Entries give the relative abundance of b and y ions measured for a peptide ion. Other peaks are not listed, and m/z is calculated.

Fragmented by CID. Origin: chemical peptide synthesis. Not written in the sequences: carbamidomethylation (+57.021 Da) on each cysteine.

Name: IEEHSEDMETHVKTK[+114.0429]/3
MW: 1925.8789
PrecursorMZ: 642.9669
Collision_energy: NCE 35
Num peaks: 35
243.134 14 b2
261.156 10 y1
362.203 21 y2
363.159 3 b6(2+)
363.716 26 y5(2+)
372.177 6 b3
414.240 46 y6(2+)
478.762 5 y7(2+)
486.192 1 b8(2+)
490.298 37 y3
509.235 14 b4
544.282 100 y8(2+)
550.714 27 b9(2+)
589.367 55 y4
596.267 10 b5
601.237 14 b10(2+)
666.317 13 y10(2+)
669.767 24 b11(2+)
709.833 92 y11(2+)
719.301 10 b12(2+)
725.310 5 b6
726.426 24 y5
778.362 40 y12(2+)
783.349 6 b13(2+)
827.473 15 y6
833.872 64 b14(2+)
840.337 44 b7
842.883 46 y13(2+)
907.405 27 y14(2+)
956.516 4 y7
971.378 6 b8
1087.556 3 y8
1100.420 17 b9
1201.468 6 b10
1202.583 5 y9

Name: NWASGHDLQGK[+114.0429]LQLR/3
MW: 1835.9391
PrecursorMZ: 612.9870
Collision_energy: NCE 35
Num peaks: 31
175.119 1 y1
288.203 4 y2
301.130 16 b2
372.167 8 b3
386.245 1 y5(2+)
414.756 6 y6(2+)
416.262 7 y3
441.199 1 b8(2+)
459.199 2 b4
478.785 2 y7(2+)
505.228 4 b9(2+)
529.346 11 y4
533.739 1 b10(2+)
535.327 8 y8(2+)
592.841 5 y9(2+)
653.279 1 b6
654.808 3 b11(2+)
661.370 3 y10(2+)
689.881 11 y11(2+)
711.350 6 b12(2+)
733.397 25 y12(2+)
768.916 100 y13(2+)
771.484 5 y5
775.379 2 b13(2+)
828.505 8 y6
831.921 6 b14(2+)
861.955 2 y14(2+)
881.390 3 b8
956.564 2 y7
1009.449 4 b9
1066.470 1 b10

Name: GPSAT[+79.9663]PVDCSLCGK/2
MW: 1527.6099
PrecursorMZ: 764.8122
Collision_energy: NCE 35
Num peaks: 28
242.114 4 b3
313.151 3 b4
364.165 13 y3
420.173 1 y7(2+)
469.707 4 y8(2+)
477.249 9 y4
494.165 8 b5
518.234 4 y9(2+)
564.281 8 y5
591.217 3 b6
608.741 3 y10(2+)
644.259 10 y11(2+)
687.775 12 y12(2+)
690.286 7 b7
724.312 36 y6
736.302 59 y13(2+)
805.313 14 b8
839.339 24 y7
938.407 2 y8
965.343 2 b9
1035.460 100 y9
1052.375 2 b10
1165.459 3 b11
1216.474 9 y10
1287.511 6 y11
1325.490 2 b12
1374.543 3 y12
1382.512 2 b13

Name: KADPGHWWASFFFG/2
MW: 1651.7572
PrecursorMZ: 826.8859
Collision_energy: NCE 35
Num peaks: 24
315.166 20 b3
370.176 3 y3
469.241 1 b5
517.245 1 y4
568.767 3 b10(2+)
604.277 2 y5
606.299 8 b6
621.280 2 y10(2+)
642.301 14 b11(2+)
675.314 3 y6
715.836 83 b12(2+)
762.838 1 y13(2+)
789.370 100 b13(2+)
792.379 13 b7
861.393 5 y7
978.458 11 b8
1047.472 6 y8
1049.495 12 b9
1136.527 6 b10
1184.531 1 y9
1283.596 11 b11
1338.605 45 y11
1430.664 4 b12
1453.632 1 y12

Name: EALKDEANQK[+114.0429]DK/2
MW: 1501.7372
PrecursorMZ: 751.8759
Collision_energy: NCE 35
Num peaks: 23
262.140 6 y2
314.171 5 b3
442.266 4 b4
504.278 19 y3
531.247 4 y8(2+)
557.293 20 b5
595.294 66 y9(2+)
632.336 16 y4
651.836 65 y10(2+)
678.823 34 b11(2+)
686.336 36 b6
687.355 32 y11(2+)
746.379 8 y5
757.373 5 b7
817.416 48 y6
871.416 3 b8
946.459 52 y7
999.474 5 b9
1061.486 100 y8
1189.581 16 y9
1241.612 9 b10
1302.665 2 y10
1356.639 11 b11

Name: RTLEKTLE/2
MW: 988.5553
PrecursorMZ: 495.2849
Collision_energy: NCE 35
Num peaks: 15
148.060 4 y1
258.156 3 b2
261.145 22 y2
314.692 5 b5(2+)
362.192 9 y3
365.216 13 b6(2+)
371.240 18 b3
421.758 59 b7(2+)
500.283 28 b4
619.330 2 y5
628.378 100 b5
729.425 21 b6
732.414 1 y6
833.461 3 y7
842.509 7 b7

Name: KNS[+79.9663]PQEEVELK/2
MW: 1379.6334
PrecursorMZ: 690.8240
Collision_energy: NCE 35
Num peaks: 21
243.145 11 b2
260.197 22 y2
389.239 5 y3
410.144 9 b3
486.256 3 y8(2+)
488.308 18 y4
496.708 1 b8(2+)
561.229 1 b9(2+)
617.350 15 y5
626.776 12 y10(2+)
635.255 5 b5
746.393 11 y6
764.297 10 b6
874.452 3 y7
893.340 10 b7
971.504 100 y8
992.408 11 b8
1121.451 34 b9
1138.503 11 y9
1234.535 17 b10
1252.546 12 y10

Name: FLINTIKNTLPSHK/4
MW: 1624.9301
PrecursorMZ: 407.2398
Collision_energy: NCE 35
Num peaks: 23
147.113 1 y1
234.632 13 y4(2+)
261.160 9 b2
284.172 2 y2
341.698 2 y6(2+)
371.204 18 y3
374.244 3 b3
380.224 2 y10(3+)
398.719 14 y7(2+)
418.238 1 y11(3+)
455.933 61 y12(3+)
462.767 2 y8(2+)
468.257 100 y4
472.782 5 b8(2+)
488.287 4 b4
493.628 12 y13(3+)
519.309 2 y9(2+)
523.306 39 b9(2+)
569.833 2 y10(2+)
589.334 3 b5
626.854 2 y11(2+)
702.419 5 b6
1045.604 1 b9

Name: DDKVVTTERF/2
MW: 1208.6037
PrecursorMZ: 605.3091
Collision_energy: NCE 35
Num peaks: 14
322.187 3 y2
359.156 8 b3
451.230 4 y3
458.225 37 b4
490.282 33 y8(2+)
522.770 16 b9(2+)
547.796 30 y9(2+)
552.278 12 y4
557.293 15 b5
653.325 48 y5
658.341 3 b6
752.394 100 y6
851.462 47 y7
888.431 1 b8

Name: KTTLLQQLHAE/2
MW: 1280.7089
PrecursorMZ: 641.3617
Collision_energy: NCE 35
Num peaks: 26
219.098 5 y2
230.150 1 b2
299.153 2 y5(2+)
331.198 1 b3
343.216 2 b6(2+)
356.156 40 y3
407.245 4 b7(2+)
419.725 3 y7(2+)
444.282 6 b4
463.787 5 b8(2+)
469.241 38 y4
476.267 5 y8(2+)
526.790 4 y9(2+)
532.317 78 b9(2+)
557.366 8 b5
567.835 100 b10(2+)
577.314 49 y10(2+)
597.299 68 y5
685.424 54 b6
725.358 3 y6
813.483 29 b7
838.442 2 y7
926.567 40 b8
1063.626 12 b9
1134.663 4 b10
1153.621 2 y10

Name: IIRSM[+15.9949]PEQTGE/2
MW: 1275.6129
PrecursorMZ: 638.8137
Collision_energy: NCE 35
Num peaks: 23
205.082 4 y2
227.175 4 b2
306.130 15 y3
383.277 18 b3
422.223 2 b7(2+)
434.188 8 y4
470.309 3 b4
486.253 9 b8(2+)
525.730 5 y9(2+)
536.776 42 b9(2+)
563.231 7 y5
565.287 32 b10(2+)
582.272 6 y10(2+)
617.344 100 b5
660.284 60 y6
714.397 5 b6
807.319 5 y7
843.439 21 b7
894.351 19 y8
971.498 52 b8
1050.452 21 y9
1072.546 9 b9
1129.567 6 b10

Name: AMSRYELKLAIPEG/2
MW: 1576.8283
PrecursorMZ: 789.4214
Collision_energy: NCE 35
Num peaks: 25
302.135 59 y3
415.219 7 y4
426.208 21 b7(2+)
446.218 3 b4
485.284 1 y9(2+)
486.256 3 y5
490.255 4 b8(2+)
546.797 8 b9(2+)
582.316 15 b10(2+)
599.340 6 y6
609.281 13 b5
638.858 24 b11(2+)
644.867 2 y11(2+)
687.384 10 b12(2+)
688.383 3 y12(2+)
727.435 4 y7
738.324 20 b6
751.905 29 b13(2+)
753.903 3 y13(2+)
840.519 4 y8
851.408 36 b7
979.503 11 b8
1092.587 9 b9
1163.624 10 b10
1276.708 100 b11

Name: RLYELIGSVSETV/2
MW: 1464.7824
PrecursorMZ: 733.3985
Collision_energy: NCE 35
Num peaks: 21
219.134 3 y2
433.256 1 b3
435.209 3 y4
516.298 3 b9(2+)
534.277 2 y5
559.814 3 b10(2+)
562.298 13 b4
621.309 100 y6
624.335 6 b11(2+)
674.859 52 b12(2+)
675.382 35 b5
678.330 15 y7
788.466 21 b6
791.415 4 y8
845.488 6 b7
904.499 3 y9
932.520 6 b8
1031.588 21 b9
1033.541 2 y10
1118.620 5 b10
1247.663 6 b11